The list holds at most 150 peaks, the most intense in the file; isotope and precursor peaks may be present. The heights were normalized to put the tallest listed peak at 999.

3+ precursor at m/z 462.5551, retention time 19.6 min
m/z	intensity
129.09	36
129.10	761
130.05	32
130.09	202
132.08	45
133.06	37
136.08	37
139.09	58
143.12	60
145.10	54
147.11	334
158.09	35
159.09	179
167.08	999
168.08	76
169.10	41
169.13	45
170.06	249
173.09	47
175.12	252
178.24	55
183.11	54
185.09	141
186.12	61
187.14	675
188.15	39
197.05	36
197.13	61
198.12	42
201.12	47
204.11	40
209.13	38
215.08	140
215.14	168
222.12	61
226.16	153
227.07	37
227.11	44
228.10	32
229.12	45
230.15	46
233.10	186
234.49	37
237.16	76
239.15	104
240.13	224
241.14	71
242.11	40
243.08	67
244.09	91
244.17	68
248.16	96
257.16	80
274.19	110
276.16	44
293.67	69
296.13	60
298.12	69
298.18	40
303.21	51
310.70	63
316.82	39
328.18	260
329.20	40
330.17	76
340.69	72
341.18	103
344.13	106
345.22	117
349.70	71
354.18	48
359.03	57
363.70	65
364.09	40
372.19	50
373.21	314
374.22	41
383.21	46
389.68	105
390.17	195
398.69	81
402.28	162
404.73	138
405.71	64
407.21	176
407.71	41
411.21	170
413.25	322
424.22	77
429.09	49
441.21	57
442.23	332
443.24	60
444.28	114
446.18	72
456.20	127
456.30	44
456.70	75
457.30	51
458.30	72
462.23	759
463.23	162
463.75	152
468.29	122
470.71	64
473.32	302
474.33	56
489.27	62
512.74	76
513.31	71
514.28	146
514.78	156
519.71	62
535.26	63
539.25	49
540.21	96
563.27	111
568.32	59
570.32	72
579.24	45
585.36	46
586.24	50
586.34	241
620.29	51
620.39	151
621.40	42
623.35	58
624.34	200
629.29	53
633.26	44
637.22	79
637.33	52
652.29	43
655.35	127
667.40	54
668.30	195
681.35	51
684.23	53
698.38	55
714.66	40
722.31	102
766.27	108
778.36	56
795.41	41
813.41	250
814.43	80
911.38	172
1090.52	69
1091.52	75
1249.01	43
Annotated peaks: y1-H2O 129.10, y1-NH3 130.09, y1 147.11, b2-NH3 209.13, b2 226.16, y4^2 237.16, y2 303.21, y5^2 310.70, y3 402.28, y4-NH3 456.30, y4 473.32, y4 13C 474.33, b5-H3PO4 539.25, y5 620.39, b5 637.22, b6-H3PO4 668.30, b6 766.27
Possible peptides: {"KPS[+79.9663]DEEFAVRK": "probable, 90%"}
Modifications: phosphorylation on S3
Molecular formula: C57H93N16O22P
Calculated monoisotopic mass: 1384.6388 Da
Precursor error: +3.4 ppm
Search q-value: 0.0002
Taxon: Mus musculus
Observed mass: 1384.643 Da
Residues the ladder does not order: K1-P2, S3-E5

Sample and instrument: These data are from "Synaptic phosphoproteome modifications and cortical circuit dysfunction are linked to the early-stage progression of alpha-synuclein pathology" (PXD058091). This one is from Mus musculus. Sample conditions: strain: C57; material: sensorimotor cortex homogenate; treatment: alpha-synuclein preformed fibrils; time: 3 months post-injection; extract: phosphopeptide enrichment (PolyMAC). Protease: trypsin. For these measurements the instrument was Orbitrap Fusion Lumos and fragmentation was done by HCD.